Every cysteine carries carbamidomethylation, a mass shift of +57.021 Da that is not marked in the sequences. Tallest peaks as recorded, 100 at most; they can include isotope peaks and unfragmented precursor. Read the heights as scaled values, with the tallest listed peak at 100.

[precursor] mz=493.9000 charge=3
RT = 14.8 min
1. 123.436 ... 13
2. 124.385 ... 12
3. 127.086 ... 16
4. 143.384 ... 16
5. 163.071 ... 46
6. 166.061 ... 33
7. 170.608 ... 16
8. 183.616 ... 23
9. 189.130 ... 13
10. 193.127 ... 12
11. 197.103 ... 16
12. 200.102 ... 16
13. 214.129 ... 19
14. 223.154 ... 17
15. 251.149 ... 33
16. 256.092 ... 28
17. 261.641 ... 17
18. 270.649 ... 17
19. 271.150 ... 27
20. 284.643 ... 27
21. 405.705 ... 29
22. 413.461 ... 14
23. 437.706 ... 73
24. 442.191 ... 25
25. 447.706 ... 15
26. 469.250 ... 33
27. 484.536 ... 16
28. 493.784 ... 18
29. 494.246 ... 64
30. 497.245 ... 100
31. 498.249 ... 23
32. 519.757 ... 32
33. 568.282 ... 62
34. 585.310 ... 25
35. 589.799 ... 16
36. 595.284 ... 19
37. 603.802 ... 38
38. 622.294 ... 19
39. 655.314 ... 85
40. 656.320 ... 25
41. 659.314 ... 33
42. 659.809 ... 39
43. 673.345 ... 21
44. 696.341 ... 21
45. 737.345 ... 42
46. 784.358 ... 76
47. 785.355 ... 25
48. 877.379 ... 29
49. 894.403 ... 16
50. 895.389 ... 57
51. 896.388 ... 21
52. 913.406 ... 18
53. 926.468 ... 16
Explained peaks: y2 +SG (163.07), y5 +PAE[Dehydrated] (442.19), y7 +GR (655.31), y8 +E (784.36), b2 +GR (214.13), b3 +G (271.15), b5 +PE (497.25), b6 +A (568.28), b6^2 (284.64), b7 +Q (696.34), b10^2 +EGR (519.76), b12^2 +PA (603.80), b13^2 +E[Dehydrated] (659.31), y3-H2O (256.09), y9-H2O (894.40), y9-NH3 (895.39), y9-H2O^2 (447.71), b2-NH3 (197.10), b12-NH3^2 (595.28), a5 (469.25), int AQ (200.10), b5 M+1 (498.25), y7 M+1 (656.32), b13^2 M+1 (659.81), y8 M+1 (785.36), y9-NH3 M+1 (896.39)
Call: GRGPEAQEGRPAE[Dehydrated]SG
P(correct): 90%
PTMs: dehydration on E13
Error: -5.4 ppm
Matched intensity: 59%
Bonds covered: 9 of 14
Source protein: Uncharacterized protein (NVIE_027260, A0A060HVD8)
Neutral mass: 1478.678 Da
Order taken from the database: G1-R2, P4-E5, G9-R10, P11-A12, S14-G15

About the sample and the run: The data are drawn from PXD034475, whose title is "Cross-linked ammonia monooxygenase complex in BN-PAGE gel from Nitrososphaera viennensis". The sample is from Nitrososphaera viennensis EN76. Sample details: strain: EN76; material: membrane protein complex (ammonia monooxygenase band); treatment: DSSO cross-linking; medium: freshwater medium with ammonium chloride and pyruvate, continuous culture; extract: DDM membrane extract, BN-PAGE band 7. Protein digestion was performed with trypsin. The instrument in this experiment was Q Exactive HF; ions were fragmented by HCD.